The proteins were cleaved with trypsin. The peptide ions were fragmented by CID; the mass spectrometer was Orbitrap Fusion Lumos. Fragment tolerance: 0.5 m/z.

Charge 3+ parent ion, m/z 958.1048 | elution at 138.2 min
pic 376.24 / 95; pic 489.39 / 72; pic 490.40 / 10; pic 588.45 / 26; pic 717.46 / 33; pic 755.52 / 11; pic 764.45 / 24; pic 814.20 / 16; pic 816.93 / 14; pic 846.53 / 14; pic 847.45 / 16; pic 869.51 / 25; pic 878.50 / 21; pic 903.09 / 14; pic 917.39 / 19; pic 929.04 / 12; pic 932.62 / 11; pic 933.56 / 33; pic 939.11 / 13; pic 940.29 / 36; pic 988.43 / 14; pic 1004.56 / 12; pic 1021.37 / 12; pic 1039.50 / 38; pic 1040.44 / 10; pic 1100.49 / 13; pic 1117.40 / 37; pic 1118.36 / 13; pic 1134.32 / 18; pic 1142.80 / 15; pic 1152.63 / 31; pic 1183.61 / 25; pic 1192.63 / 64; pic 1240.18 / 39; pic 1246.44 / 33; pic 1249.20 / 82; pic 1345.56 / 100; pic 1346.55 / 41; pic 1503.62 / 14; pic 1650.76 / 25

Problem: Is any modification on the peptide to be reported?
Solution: Yes, list a TMT 6/10/11-plex tag on K23.

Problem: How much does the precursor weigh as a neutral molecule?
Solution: M = (m/z − 1.00728) × 3 = 2871.293 Da.

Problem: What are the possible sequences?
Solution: NWDQEDEAEEVGTFSMASEEVLK[TMT6plex] (confidence 0.99)

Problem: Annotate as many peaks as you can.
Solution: 376.24 -> y1, 489.39 -> y2, 588.45 -> y3, 717.46 -> y4, 846.53 -> y5, 933.56 -> y6, 1004.56 -> y7, 764.45 -> y12^2+, 814.20 -> y13^2+, 878.50 -> y14^2+, 917.39 -> b7, 988.43 -> b8, 1117.40 -> b9, 1246.44 -> b10, 1345.56 -> b11, 1503.62 -> b13, 1650.76 -> b14, 1142.80 -> b20^2+, 1192.63 -> b21^2+, 1249.20 -> b22^2+, 755.52 -> y12-18^2+, 816.93 -> b14-18^2+, 1183.61 -> b21-18^2+, 1240.18 -> b22-18^2+, 869.51 -> b15^2+ or y14-18^2+, 1100.49 -> y18^2+ or b9-17, 490.40 -> y2 isotope, 1118.36 -> b9 isotope, 1346.55 -> b11 isotope